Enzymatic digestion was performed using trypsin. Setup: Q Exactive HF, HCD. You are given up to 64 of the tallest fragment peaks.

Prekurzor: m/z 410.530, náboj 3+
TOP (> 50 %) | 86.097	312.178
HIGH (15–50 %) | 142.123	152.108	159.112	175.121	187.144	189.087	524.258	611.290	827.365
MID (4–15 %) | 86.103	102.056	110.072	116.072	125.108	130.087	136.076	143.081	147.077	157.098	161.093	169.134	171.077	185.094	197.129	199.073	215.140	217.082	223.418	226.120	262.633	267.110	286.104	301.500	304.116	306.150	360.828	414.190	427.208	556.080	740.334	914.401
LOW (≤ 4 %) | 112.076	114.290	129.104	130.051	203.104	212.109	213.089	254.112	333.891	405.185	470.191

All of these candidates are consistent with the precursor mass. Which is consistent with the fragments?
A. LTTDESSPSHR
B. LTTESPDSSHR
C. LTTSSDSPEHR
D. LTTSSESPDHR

The answer is LTTSSESPDHR, option D. Matched ions (b and y): 4 for A, 4 for B, 7 for C and 12 for D.

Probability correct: 0.99
Matched peaks: 86.097 immonium L/I, 102.056 immonium E, 110.072 immonium H, 157.098 int SP-28, 161.093 int TS-28, 171.077 int TS-18, 175.121 y1, 185.094 int SP, 187.144 a2, 189.087 int TS, 197.129 b2-18, 199.073 int SE-18, 203.104 int TT, 213.089 int PD, 215.140 b2, 217.082 int SE, 262.633 y4^2+, 286.104 int SSE-18, 304.116 int SSE, 306.150 y5^2+, 312.178 y2, 405.185 y7-18^2+, 414.190 y7^2+, 427.208 y3, 524.258 y4, 611.290 y5, 740.334 y6, 827.365 y7, 914.401 y8